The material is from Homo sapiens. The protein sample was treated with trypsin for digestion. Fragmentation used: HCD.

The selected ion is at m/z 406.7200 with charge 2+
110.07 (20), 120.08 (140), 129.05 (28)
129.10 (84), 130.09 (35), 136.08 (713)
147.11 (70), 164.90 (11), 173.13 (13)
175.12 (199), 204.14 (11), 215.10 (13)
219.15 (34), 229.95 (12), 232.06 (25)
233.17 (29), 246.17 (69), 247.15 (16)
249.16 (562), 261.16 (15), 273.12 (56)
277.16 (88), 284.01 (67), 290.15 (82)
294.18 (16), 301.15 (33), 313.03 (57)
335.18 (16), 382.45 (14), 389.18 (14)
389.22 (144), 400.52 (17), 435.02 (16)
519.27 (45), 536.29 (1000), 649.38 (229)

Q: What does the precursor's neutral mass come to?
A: Take the m/z, subtract 1.00728, multiply what remains by 2, and you get 811.425 Da.

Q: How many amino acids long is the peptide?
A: Its length is 6 residues.

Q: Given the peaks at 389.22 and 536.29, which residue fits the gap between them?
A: That is a gap of 147.07, so it matches phenylalanine (F) (residue mass 147.07).

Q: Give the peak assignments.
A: 175.12: y1 +R | 290.15: y2 +D | 389.22: y3 +V | 536.29: y4 +F | 649.38: y5 +L | 277.16: b2 +YL | 273.12: y2-17 | 519.27: y4-17 | 249.16: a2 | 215.10: internal VD | 219.15: internal FV-28 | 233.17: internal LF-28 | 247.15: internal FV | 261.16: internal LF | 120.08: imm. F | 136.08: imm. Y

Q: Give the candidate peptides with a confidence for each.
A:
#1 YLFVDR (99%)

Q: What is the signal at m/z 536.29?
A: It is y4 at m/z 536.29: the last 4 residues (FVDR), charge 1+.